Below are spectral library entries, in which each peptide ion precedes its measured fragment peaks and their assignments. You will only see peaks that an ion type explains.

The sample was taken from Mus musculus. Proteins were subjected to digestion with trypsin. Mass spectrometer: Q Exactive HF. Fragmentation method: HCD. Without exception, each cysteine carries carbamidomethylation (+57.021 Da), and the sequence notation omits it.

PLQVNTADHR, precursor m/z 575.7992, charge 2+
175.118 ... 45 "y1"
183.149 ... 50 "a2"
211.143 ... 29 "b2"
228.133 ... 20 "internal-QV"
242.149 ... 16 "internal-LQ"
312.176 ... 100 "y2"
339.202 ... 40 "b3"
498.239 ... 5 "y4"
713.334 ... 25 "y6"
812.402 ... 26 "y7"
940.452 ... 19 "y8"
1053.523 ... 5 "y9"
Conf.: confident